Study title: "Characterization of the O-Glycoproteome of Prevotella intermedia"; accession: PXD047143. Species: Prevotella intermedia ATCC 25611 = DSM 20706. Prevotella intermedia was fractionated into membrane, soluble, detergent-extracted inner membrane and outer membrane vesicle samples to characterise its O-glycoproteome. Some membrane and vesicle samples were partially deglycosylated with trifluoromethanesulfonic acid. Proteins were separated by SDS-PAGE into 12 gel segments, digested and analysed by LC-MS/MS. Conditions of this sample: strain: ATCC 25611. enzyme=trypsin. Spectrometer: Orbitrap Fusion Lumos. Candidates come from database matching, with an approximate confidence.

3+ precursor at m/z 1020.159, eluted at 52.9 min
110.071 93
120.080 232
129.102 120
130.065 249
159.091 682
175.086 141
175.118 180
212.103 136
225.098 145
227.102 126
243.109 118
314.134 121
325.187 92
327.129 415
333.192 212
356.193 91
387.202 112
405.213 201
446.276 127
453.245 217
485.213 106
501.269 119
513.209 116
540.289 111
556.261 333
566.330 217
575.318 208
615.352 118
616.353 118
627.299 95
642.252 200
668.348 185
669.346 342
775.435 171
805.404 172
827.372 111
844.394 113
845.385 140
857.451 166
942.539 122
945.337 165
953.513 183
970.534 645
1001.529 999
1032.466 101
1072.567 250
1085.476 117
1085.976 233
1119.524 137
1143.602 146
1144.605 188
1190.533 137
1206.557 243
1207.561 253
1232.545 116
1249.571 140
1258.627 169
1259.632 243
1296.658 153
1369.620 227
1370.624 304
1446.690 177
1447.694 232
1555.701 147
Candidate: KEFPINQIPNDWEGMDAAPESLEIWK isolated at M+1 (good)
Mods: none
Formula: C139H205N33O43S
Matched intensity: 67%
Precursor neutral mass: 3057.455 Da (M+1 peak)
Order not fixed by the main ion series: K1-F3, P4-I5, N6-Q7, P9-D11, W12-E13, G14-M15, P19-E20, S21-L22, W25-K26
Peak annotations: 1001.529 = y8, 159.091 = imm(W), 970.534 = b8, 327.129 = int. PND, 669.346 = int. PESLEI, 556.261 = int. PESLE, 1072.567 = y9, 1259.632 = y11 isotope, 1447.694 = y13 isotope, 120.080 = imm(F), 453.245 = int. PINQ, 566.330 = int. PINQI, 333.192 = y2, 575.318 = y4, 405.213 = b3, 642.252 = int. PNDWE, 1144.605 = y10 isotope, 953.513 = b8-NH3, 1446.690 = y13, 775.435 = y6, 1258.627 = y11, 857.451 = b7, 1296.658 = b11, 1143.602 = y10, 212.103 = int. PN, 446.276 = y3, 227.102 = int. PE, 942.539 = a8, 314.134 = int. PES, 129.102 = y1-H2O, 501.269 = y8^2, 243.109 = int. NQ, 616.353 = b5 isotope, 615.352 = b5, 513.209 = int. PNDW, 387.202 = b3-H2O, 325.187 = int. PIN, 356.193 = b6-H2O^2